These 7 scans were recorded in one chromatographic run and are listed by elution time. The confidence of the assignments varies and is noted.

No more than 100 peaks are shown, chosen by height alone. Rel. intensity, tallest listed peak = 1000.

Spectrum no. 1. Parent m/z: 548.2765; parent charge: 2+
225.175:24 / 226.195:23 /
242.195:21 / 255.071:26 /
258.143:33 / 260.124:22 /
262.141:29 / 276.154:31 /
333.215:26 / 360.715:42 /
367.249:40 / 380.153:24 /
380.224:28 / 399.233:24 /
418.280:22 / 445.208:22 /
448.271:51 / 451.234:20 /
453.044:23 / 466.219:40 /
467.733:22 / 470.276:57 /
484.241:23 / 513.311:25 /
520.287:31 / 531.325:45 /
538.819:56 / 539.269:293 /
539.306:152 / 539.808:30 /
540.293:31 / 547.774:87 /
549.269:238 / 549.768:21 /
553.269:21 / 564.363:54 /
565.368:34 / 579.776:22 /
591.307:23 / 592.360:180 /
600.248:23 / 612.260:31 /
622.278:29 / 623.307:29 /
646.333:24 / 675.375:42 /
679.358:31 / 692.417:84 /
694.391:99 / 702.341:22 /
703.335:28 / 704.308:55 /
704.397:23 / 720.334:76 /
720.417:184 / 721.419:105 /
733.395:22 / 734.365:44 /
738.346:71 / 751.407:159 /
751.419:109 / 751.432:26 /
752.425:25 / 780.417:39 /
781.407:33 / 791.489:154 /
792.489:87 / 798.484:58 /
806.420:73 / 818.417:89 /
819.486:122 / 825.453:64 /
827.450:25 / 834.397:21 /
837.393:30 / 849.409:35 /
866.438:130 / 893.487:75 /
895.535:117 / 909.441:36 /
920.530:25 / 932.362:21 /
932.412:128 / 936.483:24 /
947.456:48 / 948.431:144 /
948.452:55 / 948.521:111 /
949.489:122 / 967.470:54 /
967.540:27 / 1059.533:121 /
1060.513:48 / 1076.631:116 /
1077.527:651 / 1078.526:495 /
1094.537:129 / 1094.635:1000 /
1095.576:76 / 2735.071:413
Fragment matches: 539.269 is precursor-H2O(2+); 751.407 is y6; 866.438 is y7; 932.412 is b8-NH3; 949.489 is y8-H2O; 694.391 is y5; 806.420 is a7; 704.308 is b6-NH3; 967.470 is y8; 531.325 is y4; 466.219 is b8-H2O(2+); 849.409 is y7-NH3; 262.141 is y2; 513.311 is y4-H2O; 484.241 is y8(2+); 733.395 is y6-H2O; 834.397 is b7
ID: QTDGYRLDK - 0.95
Mods: none
Chemical formula: C46H74N14O17
Precursor mass error: +2.6 ppm
Matched intensity: 16%
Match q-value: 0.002
Observed mass: 1094.538 Da
Looks chimeric with: RLPPQQVEK, 2+, precursor 547.82. Ions: 276.154 is y2; 592.360 is b5; 720.417 is b6; 819.486 is b7; 948.521 is b8

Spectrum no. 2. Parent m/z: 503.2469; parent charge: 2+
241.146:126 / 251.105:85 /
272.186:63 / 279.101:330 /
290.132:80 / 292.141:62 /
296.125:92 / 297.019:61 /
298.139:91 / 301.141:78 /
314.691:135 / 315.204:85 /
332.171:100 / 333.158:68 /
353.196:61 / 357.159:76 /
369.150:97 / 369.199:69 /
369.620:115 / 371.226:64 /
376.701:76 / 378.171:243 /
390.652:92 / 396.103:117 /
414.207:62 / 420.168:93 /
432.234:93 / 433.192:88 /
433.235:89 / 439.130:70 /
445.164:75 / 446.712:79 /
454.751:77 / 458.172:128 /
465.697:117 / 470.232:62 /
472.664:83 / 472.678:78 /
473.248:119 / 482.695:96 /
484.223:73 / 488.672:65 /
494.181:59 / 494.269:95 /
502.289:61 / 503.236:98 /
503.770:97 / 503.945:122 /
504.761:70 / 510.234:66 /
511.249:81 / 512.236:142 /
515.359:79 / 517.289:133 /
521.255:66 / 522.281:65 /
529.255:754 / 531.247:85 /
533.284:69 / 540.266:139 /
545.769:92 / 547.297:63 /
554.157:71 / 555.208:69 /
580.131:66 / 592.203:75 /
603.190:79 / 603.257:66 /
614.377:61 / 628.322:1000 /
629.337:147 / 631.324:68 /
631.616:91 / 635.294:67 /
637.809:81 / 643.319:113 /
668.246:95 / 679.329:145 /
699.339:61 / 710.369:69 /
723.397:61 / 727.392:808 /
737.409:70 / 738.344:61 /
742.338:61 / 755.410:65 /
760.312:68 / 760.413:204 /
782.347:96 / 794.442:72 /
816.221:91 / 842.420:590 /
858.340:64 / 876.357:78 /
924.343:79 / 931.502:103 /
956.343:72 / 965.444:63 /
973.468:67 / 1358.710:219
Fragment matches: 628.322 is y5; 727.392 is y6; 529.255 is y4; 842.420 is y7; 279.101 is b2; 378.171 is b3; 512.236 is y4-NH3; 251.105 is a2; 357.159 is int VC(cam)P; 710.369 is y6-NH3
ID: YDVVC(cam)PPR - 0.70; or anything else - 0.30
Observed mass: 1004.479 Da

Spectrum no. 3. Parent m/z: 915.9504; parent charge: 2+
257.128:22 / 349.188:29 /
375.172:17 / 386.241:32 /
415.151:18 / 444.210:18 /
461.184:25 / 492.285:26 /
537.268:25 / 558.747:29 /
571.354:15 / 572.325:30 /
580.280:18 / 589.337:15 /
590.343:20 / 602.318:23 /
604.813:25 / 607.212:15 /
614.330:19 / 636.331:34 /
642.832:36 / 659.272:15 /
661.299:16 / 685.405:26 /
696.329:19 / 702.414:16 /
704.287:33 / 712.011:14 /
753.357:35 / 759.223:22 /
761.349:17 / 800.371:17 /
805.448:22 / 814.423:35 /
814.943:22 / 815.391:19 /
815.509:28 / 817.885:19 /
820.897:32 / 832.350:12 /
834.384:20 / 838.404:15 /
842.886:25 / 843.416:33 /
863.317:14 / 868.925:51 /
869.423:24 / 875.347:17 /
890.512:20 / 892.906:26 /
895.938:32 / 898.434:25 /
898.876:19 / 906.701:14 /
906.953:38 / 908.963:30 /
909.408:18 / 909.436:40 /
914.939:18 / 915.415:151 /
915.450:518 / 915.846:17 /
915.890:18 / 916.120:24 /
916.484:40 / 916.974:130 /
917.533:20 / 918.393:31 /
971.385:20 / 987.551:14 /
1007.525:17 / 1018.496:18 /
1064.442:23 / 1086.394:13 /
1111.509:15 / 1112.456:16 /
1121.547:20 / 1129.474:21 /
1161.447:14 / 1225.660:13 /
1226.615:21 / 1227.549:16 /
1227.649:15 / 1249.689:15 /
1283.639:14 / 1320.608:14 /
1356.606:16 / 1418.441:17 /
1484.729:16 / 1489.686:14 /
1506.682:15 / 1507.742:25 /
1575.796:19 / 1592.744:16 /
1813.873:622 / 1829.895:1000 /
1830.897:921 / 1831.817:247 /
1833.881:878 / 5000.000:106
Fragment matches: 906.953 is precursor-H2O(2+); 843.416 is y15-NH3(2+); 815.509 is y7; 604.813 is y10-H2O(2+); 842.886 is b15(2+); 257.128 is b2; 1129.474 is b10; 1226.615 is y10; 834.384 is b15-NH3(2+); 702.414 is y6; 1112.456 is b10-NH3; 589.337 is y5; 1283.639 is y11
ID: QQYGAGNC(cam)HLLQINSK - 0.70; or anything else - 0.30
Observed mass: 1829.886 Da

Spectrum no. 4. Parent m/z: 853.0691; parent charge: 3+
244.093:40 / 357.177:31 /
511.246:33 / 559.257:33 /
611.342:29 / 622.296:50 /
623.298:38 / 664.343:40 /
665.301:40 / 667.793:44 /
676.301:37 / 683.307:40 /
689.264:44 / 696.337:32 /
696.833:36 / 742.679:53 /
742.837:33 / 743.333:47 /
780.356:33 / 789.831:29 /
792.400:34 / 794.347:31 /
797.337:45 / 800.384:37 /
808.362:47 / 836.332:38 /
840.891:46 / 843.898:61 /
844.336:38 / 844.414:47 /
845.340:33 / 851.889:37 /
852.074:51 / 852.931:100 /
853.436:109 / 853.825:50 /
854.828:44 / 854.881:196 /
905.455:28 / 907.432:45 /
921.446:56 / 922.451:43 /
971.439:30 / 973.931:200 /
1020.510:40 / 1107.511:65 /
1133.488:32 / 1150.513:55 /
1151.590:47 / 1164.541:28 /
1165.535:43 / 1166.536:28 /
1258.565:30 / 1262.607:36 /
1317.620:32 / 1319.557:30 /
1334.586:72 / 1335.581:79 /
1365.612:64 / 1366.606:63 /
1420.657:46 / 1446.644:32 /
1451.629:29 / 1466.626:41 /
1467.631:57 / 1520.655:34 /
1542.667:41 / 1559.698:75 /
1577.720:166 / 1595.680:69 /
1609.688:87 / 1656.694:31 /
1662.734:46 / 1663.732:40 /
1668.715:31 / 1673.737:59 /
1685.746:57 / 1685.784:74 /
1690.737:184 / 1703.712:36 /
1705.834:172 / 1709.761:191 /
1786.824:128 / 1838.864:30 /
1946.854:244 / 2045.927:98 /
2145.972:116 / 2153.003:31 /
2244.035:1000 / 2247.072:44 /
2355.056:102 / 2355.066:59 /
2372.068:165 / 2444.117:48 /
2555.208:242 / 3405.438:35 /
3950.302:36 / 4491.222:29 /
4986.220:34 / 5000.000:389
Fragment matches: 2244.035 is y19; 1946.854 is y16; 973.931 is y16(2+); 1786.824 is y15; 2355.056 is y20-H2O; 2045.927 is y17; 1335.581 is b12 iso1; 1685.784 is y14; 1334.586 is b12; 2444.117 is y21; 1542.667 is b14; 559.257 is int PTVC(cam)T; 611.342 is b6
ID: IAEPTVC(cam)TSC(cam)NTAHSFELIHNR - 0.80; or anything else - 0.20
Observed mass: 2556.185 Da

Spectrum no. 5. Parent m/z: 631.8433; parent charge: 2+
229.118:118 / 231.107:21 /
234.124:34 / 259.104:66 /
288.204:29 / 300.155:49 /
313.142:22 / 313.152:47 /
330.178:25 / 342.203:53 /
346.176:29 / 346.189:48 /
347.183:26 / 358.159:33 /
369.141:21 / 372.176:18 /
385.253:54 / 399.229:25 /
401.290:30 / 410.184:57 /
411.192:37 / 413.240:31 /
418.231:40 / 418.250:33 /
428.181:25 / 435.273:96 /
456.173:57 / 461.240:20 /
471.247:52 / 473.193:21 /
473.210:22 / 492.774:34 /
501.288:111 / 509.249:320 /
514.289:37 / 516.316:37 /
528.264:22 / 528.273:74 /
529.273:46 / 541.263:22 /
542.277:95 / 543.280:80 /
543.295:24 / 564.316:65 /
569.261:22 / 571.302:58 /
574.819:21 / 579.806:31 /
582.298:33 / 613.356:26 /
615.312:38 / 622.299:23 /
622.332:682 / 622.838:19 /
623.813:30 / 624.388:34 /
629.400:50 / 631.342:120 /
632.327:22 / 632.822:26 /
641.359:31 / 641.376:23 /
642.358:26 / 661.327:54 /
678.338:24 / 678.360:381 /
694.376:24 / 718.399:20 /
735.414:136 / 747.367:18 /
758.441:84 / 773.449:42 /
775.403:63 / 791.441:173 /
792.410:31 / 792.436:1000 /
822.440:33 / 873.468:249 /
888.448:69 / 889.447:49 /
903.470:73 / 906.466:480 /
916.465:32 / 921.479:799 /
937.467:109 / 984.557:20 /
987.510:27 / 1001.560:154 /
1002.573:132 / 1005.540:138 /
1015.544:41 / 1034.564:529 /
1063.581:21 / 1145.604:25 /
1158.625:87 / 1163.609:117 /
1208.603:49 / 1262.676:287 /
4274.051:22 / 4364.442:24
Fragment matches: 792.436 is y7; 921.479 is y8; 622.332 is y5; 1034.564 is y9; 509.249 is y4; 1262.676 is precursor; 735.414 is y6; 229.118 is b2; 1163.609 is y10; 903.470 is y8-H2O; 775.403 is y7-NH3; 342.203 is b3; 471.247 is b4; 300.155 is int IEG; 346.189 is y3; 582.298 is y10(2+); 413.240 is int IEGI; 641.359 is b6; 613.356 is a6; 642.358 is b6 iso1; 1145.604 is y10-H2O; 528.264 is b5; 461.240 is y8(2+); 718.399 is y6-NH3; 372.176 is int EIE
ID: VEIEGIIYGNR - 0.65; or VEIEGILYGNR - 0.35
Observed mass: 1261.672 Da

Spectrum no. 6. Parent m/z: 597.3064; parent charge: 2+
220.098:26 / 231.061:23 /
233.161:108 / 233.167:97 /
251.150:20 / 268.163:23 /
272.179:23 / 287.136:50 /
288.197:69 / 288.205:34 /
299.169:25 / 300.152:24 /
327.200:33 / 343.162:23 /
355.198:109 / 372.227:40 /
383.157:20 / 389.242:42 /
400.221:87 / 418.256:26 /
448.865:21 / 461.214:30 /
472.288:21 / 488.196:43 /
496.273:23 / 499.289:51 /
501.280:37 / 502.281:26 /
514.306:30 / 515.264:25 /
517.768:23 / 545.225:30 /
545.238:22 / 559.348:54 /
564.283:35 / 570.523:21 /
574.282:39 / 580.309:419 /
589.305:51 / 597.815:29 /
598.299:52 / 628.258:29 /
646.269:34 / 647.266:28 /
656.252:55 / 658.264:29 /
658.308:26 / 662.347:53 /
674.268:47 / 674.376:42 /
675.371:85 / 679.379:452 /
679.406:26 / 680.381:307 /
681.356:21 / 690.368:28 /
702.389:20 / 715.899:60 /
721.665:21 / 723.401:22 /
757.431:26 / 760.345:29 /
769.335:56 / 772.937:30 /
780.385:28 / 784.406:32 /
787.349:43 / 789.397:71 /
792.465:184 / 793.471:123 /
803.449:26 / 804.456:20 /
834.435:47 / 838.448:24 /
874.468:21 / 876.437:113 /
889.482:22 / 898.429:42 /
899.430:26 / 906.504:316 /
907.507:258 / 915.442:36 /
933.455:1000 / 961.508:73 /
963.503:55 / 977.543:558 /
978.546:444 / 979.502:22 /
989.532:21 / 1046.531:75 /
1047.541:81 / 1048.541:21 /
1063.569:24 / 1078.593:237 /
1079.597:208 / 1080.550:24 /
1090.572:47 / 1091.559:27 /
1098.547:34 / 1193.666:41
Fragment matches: 933.455 is y9; 876.437 is y8; 233.167 is a2; 1047.541 is y10 iso1; 1046.531 is y10; 789.397 is y7; 559.348 is y5; 389.242 is y3; 674.376 is y6; 915.442 is y9-H2O; 515.264 is y10-NH3(2+); 1048.541 is y10 iso2
ID: FLGSDDGLELK - 0.98
Mods: none
Chemical formula: C53H84N12O19
Precursor mass error: +0.6 ppm
Matched intensity: 21%
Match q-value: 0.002
Observed mass: 1192.598 Da
Looks chimeric with: ITANLVYELR, 2+, precursor 596.34. Ions: 288.205 is y2; 400.221 is b4; 580.309 is y4; 679.379 is y5; 792.465 is y6; 906.504 is y7; 977.543 is y8; 1078.593 is y9

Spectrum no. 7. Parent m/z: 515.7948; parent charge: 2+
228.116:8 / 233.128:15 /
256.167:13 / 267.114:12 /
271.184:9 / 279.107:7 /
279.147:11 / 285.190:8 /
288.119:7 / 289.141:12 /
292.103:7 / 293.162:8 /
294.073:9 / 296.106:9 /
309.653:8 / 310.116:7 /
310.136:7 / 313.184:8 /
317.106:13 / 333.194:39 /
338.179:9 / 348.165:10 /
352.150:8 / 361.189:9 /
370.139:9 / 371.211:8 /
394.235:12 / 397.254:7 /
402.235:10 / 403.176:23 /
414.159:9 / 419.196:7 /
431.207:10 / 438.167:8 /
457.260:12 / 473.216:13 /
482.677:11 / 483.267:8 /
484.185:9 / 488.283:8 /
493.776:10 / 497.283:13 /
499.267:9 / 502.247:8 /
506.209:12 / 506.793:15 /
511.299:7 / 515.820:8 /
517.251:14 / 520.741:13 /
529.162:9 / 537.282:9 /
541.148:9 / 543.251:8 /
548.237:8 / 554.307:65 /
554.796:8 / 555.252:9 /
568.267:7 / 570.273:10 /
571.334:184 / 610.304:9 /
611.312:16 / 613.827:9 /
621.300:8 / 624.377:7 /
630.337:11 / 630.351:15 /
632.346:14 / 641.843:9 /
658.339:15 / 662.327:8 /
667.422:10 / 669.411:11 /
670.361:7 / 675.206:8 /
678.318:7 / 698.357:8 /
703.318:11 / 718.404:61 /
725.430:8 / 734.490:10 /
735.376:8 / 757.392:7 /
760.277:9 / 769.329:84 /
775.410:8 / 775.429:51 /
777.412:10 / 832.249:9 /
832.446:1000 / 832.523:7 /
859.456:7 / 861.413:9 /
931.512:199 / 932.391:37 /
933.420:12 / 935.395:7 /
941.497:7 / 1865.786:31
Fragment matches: 832.446 is y7; 931.512 is y8; 571.334 is y4; 554.307 is y4-NH3; 718.404 is y5; 775.429 is y6; 506.793 is precursor-H2O(2+); 256.167 is b3; 457.260 is y3-NH3; 431.207 is int FPW; 361.189 is int VGGF; 285.190 is a4; 313.184 is b4
ID: VVGGFPWIR - 0.95
Mods: none
Chemical formula: C51H75N13O10
Precursor mass error: -0.9 ppm
Matched intensity: 62%
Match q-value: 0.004
Observed mass: 1029.575 Da

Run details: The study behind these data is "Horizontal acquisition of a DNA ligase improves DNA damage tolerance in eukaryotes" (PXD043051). The sample derives from Adineta vaga. Sample details: material: whole animal soluble protein extract. Cleavage enzyme: trypsin. Acquisition was done on timsTOF Pro.